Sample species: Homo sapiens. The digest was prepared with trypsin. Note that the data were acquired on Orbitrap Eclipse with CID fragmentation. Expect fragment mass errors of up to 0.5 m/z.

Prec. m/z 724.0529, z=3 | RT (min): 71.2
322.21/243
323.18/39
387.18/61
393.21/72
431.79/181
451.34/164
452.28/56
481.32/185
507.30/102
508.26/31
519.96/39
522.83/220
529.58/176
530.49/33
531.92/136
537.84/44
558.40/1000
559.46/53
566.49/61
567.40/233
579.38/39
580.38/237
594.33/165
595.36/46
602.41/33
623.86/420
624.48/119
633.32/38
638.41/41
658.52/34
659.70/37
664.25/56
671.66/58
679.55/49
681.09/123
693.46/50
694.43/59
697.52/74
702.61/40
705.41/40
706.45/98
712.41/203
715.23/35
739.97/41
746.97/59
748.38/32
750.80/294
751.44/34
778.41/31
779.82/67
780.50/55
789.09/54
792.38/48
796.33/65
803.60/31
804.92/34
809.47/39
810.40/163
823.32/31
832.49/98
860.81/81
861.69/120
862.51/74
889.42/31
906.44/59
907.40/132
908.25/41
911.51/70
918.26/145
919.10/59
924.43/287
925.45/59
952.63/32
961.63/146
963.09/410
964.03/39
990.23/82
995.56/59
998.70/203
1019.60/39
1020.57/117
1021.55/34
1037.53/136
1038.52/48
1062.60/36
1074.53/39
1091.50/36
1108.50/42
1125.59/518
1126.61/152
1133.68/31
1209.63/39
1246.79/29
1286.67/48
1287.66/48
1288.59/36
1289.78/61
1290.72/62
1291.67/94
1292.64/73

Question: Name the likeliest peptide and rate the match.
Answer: (+304.21)-SQLSAAVTALNSESNFAR (0.99)

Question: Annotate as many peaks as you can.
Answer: 558.40 b9-H2O++ | 623.86 b10++ | 963.09 b16++ | 924.43 y8 | 567.40 b9++ | 998.70 b17++ | 481.32 b7++ | 431.79 b6++ | 594.33 y5 | 810.40 y7 | 961.63 b7 | 531.92 b8++ | 1037.53 y9 | 907.40 y8-NH3 | 681.09 b11++ | 507.30 y4 | 832.49 b14++ | 1291.67 y12-NH3 | 1292.64 y12-NH3 iso1 | 393.21 y3 | 906.44 y8-H2O | 925.45 y8 iso1 | 792.38 y7-H2O | 1038.52 y9 iso1 | 595.36 y5 iso1 | 1108.50 y10 | 908.25 y8-NH3 iso1 | 1209.63 y11 | 633.32 b3 | 1062.60 b8 | 508.26 y4 iso1 | 1133.68 b9 | 1246.79 b10

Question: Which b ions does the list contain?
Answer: b3, b6, b7, b8, b9, b10, b11, b14, b16 and b17.

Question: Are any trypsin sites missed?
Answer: The peptide contains none.